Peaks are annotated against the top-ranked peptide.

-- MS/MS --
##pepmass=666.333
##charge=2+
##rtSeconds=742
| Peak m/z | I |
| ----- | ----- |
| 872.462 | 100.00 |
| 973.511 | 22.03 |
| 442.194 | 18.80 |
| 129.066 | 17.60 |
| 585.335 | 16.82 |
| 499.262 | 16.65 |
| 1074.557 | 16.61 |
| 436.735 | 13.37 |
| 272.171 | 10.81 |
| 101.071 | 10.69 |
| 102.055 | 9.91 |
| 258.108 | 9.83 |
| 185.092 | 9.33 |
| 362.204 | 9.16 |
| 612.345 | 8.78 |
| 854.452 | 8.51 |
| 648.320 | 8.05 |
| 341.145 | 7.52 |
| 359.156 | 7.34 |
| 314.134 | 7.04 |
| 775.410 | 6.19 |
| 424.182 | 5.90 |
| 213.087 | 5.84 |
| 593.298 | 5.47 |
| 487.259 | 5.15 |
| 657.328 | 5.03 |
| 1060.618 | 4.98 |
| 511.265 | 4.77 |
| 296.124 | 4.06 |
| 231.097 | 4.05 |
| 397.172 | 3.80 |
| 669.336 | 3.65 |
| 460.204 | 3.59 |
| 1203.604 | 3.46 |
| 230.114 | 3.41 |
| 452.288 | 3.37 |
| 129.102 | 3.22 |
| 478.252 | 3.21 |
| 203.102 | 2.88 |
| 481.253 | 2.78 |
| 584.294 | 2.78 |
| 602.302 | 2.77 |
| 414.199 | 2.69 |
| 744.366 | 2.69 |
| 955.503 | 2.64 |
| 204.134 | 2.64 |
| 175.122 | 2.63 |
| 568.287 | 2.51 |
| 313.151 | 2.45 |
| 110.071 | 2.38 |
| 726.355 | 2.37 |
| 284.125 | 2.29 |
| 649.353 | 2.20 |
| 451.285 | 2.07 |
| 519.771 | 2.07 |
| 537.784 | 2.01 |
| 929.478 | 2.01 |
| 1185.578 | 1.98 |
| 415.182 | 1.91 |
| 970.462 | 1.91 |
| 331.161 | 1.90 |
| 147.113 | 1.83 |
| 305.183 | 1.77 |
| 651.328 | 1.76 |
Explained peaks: {"y1 +K": 147.113, "y2 +G": 204.134, "y3 +T": 305.183, "y4 +G": 362.204, "y5 +H": 499.262, "y6 +L": 612.345, "y7 +Y": 775.410, "y8 +P": 872.462, "y8²⁺": 436.735, "y9 +T": 973.511, "y9²⁺": 487.259, "y10 +T": 1074.557, "y10²⁺": 537.784, "y11 +E": 1203.604, "y11²⁺": 602.302, "b2 +GA": 129.066, "b3 +E": 258.108, "b4 +T": 359.156, "b5 +T": 460.204, "b9": 970.462, "y1-H2O": 129.102, "y5-H2O": 481.253, "y8-H2O": 854.452, "y9-H2O": 955.503, "y9-H2O²⁺": 478.252, "y11-H2O²⁺": 593.298, "b4-H2O": 341.145, "b5-H2O": 442.194, "a2": 101.071, "a3": 230.114, "a4": 331.161, "prec-H2O²⁺": 657.328, "int(TT-H2O)": 185.092, "int(TT)": 203.102, "int(ET-H2O)": 213.087, "int(ET)": 231.097, "int(PYLH)": 511.265, "int(PYLHG)": 568.287, "int(PYLHGT)": 669.336, "imm E": 102.055, "imm H": 110.071}
Rank 1: GAETTPYLHGTGK
Probability: 0.99
Calculated mass: 1330.6517 Da
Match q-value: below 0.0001
Species: Akkermansia muciniphila
Precursor neutral mass: 1330.651 Da
Order not shown by the fragments: G1-A2

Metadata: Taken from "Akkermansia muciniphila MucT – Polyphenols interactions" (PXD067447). organism=Akkermansia muciniphila ATCC BAA-835. Sample conditions: strain: MucT (ATCC BAA-835); material: cells; medium: basal medium; treatment: vehicle control; time: 21 h. Digested with trypsin. Note that the data were acquired on Orbitrap Exploris 480 with HCD fragmentation.